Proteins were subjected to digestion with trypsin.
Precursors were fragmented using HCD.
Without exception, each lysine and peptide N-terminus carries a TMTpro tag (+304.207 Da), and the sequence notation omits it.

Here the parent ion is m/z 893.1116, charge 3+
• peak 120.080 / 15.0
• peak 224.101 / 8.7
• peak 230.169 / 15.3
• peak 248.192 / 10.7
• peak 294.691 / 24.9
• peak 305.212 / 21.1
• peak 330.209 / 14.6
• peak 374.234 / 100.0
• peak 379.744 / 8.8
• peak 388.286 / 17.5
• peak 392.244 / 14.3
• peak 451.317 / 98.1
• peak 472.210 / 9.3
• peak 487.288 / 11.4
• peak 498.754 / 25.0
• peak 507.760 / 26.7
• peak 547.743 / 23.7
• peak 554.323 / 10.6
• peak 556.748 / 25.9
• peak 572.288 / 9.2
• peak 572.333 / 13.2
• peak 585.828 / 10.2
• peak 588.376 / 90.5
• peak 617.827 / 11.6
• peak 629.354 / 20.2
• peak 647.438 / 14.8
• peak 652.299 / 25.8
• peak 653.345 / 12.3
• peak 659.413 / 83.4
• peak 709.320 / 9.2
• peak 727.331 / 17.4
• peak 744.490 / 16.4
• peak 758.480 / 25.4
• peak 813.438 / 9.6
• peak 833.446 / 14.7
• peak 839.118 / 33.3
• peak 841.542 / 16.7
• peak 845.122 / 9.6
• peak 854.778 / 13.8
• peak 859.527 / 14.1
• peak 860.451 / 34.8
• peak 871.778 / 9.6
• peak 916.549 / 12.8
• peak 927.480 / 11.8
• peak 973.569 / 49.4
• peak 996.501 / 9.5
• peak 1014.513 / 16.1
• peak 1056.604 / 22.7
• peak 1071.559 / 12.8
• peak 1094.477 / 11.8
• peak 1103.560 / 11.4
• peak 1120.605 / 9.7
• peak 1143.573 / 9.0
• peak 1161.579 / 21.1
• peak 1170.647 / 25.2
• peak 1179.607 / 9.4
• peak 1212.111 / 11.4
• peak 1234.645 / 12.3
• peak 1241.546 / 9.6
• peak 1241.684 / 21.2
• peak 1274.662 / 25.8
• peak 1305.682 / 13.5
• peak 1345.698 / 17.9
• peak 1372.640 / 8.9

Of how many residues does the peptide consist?
20 residues long.

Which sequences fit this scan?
{"S[Phospho]PTGPSNSFLANM[Oxidation]GGTVAHK": "99%"}

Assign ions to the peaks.
y(1) +K 451.32
y(2) +H 588.38
y(2)++ 294.69
y(3) +A 659.41
y(3)++ 330.21
y(4) +V 758.48
y(4)++ 379.74
y(5) +T 859.53
y(6) +G 916.55
y(7) +G 973.57
y(7)++ 487.29
y(8) +M[Oxidation] 1120.61
y(9) +N 1234.65
y(9)++ 617.83
y(10) +A 1305.68
y(10)++ 653.35
y(15)++ 927.48
y(19)++ 1103.56
b(1) +S[Phospho] 472.21
b(4) +PTG 727.33
b(10) 1372.64
y(8)-CH4SO 1056.60
y(9)-CH4SO 1170.65
y(9)-CH4SO++ 585.83
y(10)-CH4SO 1241.68
y(19)-CH4SO++ 1071.56
b(3)-H3PO4 572.33
b(3)-H2O 652.30
b(4)-H3PO4 629.35
b(4)-H2O 709.32
b(6)-H3PO4 813.44
b(8)-H3PO4 1014.51
b(8)-H2O 1094.48
b(9)-H3PO4 1161.58
b(9)-H2O 1241.55
b(10)-H3PO4 1274.66
b(11)-H3PO4 1345.70
prec-H3PO4+++ 860.45
prec-CH4SO+++ 871.78
F immonium 120.08
whole tag 305.21